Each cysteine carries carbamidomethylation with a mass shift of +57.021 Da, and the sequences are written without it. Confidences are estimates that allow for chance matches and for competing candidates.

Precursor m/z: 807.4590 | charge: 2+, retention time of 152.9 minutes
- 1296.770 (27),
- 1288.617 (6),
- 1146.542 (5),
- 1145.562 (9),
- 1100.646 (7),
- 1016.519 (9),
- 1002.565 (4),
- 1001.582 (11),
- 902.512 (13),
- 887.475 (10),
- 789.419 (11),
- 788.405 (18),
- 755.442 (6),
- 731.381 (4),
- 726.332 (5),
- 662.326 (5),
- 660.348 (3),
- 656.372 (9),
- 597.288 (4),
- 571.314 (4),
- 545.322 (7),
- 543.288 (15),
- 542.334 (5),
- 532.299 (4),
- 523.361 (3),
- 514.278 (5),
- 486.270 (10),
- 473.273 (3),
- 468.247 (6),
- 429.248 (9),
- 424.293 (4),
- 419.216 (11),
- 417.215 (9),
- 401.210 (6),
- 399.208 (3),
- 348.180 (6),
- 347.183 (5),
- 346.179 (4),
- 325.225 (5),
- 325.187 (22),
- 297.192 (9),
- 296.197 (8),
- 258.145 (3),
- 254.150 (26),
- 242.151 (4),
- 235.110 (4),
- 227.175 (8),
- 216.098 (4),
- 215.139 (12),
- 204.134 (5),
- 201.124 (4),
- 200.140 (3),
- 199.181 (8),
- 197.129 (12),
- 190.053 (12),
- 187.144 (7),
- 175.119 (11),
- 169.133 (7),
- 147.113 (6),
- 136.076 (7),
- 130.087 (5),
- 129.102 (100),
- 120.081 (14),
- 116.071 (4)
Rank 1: [+42.0106]-M[+15.9949]KPVVVFVLGGPGAGK
Estimated confidence: 0.99
Mods: acetylation on the N-terminus and oxidation on M1
Chemical formula: C75H124N18O19S
Protein match: UMP-CMP kinase (CMPK1, H0ZE11)
Organism: Taeniopygia guttata
Order taken from the database: P3-V4, P12-A14
Matched peaks: 147.113 [y1] | 204.134 [y2] | 429.248 [y5] | 486.270 [y6] | 543.288 [y7] | 656.372 [y8] | 755.442 [y9] | 902.512 [y10] | 1001.582 [y11] | 1100.646 [y12] | 1296.770 [y14] | 190.053 [b1] | 514.278 [b4] | 129.102 [y1-H2O] | 130.087 [y1-NH3] | 258.145 [y3-NH3] | 254.150 [b2-CH4SO] | 296.197 [internal PVV] | 325.187 [internal LGGP] | 325.225 [internal KPV] | 424.293 [internal KPVV] | 542.334 [internal PVVVF] | 120.081 [F immonium]

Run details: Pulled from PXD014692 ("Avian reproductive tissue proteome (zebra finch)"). Source organism: Taeniopygia guttata. Experimental condition: run type: fraction series; extract: RIPA buffer protein extract, SDS-PAGE in-gel tryptic digest. Enzymatic digestion was performed using trypsin. Acquisition details: instrument Q Exactive, fragmentation HCD.